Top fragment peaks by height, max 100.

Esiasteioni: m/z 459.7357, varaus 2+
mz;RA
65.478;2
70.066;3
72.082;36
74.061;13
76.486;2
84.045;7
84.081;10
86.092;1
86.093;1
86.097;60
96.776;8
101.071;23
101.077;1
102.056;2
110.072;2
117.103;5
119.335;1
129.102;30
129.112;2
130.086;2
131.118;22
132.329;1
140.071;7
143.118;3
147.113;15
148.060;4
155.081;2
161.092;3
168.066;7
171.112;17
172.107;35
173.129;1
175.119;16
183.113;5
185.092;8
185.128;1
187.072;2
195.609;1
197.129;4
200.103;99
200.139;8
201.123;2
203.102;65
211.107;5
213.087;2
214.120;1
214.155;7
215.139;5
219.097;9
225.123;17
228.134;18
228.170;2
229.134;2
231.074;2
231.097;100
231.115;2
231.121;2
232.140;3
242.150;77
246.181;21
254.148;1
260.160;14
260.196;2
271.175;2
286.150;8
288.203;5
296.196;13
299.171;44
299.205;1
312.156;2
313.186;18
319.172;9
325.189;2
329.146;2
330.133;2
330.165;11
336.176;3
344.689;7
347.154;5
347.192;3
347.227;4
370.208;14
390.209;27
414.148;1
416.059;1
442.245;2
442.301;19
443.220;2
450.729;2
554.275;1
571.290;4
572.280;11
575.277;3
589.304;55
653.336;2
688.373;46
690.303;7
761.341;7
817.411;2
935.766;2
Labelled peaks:
y1	175.12
y2	232.14
y3	319.17
y4	390.21
y4++	195.61
y6	589.30
y7	688.37
y7++	344.69
y8	817.41
b2	231.10
b3	330.17
y6-H2O	571.29
y6-NH3	572.28
y6-H2O++	286.15
y7-NH3++	336.18
b2-H2O	213.09
b3-H2O	312.16
a1	74.06
a2	203.10
precursor-H2O++	450.73
internal VQA	299.17
internal VQAA	370.21
immonium V	72.08
immonium E-H2O	84.05
immonium Q	101.07
immonium E	102.06
Call: TEVQAASGR, 99%
PTMs: none | Error: +0.2 ppm | Share of listed intensity explained: 43% | Bond coverage: 7 of 8 | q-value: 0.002 | Cleavage: one end was not made by the enzyme | Order not shown by the fragments: Q4-A5

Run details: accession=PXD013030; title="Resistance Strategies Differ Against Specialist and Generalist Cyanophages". Digestion protease: trypsin. The fragmentation method was HCD, and the measurements were made on Q Exactive.